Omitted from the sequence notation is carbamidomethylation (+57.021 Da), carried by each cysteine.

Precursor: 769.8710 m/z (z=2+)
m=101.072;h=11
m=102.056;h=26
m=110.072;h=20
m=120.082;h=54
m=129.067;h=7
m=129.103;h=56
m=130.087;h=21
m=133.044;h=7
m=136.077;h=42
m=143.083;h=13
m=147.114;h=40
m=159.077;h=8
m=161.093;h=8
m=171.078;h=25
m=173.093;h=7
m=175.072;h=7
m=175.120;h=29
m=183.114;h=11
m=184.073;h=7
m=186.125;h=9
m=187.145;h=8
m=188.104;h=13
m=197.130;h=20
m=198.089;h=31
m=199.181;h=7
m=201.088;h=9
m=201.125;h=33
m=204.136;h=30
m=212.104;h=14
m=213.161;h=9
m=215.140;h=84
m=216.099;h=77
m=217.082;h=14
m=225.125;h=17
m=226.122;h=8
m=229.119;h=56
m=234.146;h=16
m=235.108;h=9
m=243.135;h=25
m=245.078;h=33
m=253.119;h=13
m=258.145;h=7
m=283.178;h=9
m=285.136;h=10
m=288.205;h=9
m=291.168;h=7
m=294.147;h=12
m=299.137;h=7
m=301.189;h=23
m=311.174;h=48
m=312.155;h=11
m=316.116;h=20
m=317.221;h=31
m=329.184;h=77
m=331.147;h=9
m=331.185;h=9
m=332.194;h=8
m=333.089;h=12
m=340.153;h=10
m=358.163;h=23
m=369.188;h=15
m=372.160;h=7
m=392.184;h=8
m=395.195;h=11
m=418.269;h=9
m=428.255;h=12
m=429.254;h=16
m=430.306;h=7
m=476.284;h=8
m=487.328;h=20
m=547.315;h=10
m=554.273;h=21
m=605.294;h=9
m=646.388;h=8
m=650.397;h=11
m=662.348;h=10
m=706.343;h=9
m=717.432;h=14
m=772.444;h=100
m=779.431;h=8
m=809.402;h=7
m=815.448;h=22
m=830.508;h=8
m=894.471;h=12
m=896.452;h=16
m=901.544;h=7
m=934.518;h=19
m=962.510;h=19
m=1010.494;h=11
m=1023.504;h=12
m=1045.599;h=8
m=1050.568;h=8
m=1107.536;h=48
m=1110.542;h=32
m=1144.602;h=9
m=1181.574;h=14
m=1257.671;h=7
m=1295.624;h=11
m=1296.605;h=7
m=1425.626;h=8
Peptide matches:
- IDEASEDEYGLLGK (0.99)
Chemical formula: C66H103N15O27 | Error: +8.2 ppm | Intensity explained: 27% | Bonds covered: 12 of 13 | Protein: Phospholipase (PLD1, A0A1D8PF62) | Position in protein: 1542-1555 | Organism: Candida albicans | Measured neutral mass: 1537.727 Da | Order not shown by the fragments: I1-D2
Peak annotations: {"147.114": "y1", "204.136": "y2", "317.221": "y3", "430.306": "y4", "487.328": "y5", "650.397": "y6", "779.431": "y7", "894.471": "y8", "1023.504": "y9", "1110.542": "y10", "1181.574": "y11", "229.119": "b2", "358.163": "b3", "129.103": "y1-H2O", "130.087": "y1-NH3", "186.125": "y2-H2O", "340.153": "b3-H2O", "201.125": "a2", "316.116": "internal DEA", "102.056": "imm. E", "136.077": "imm. Y"}

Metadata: The sample was sourced from Candida albicans. Sample conditions: material: isolated mitochondria; extract: FASP trypsin digest. Protease: trypsin. MS2 spectra: HCD, acquired on LTQ Orbitrap Elite.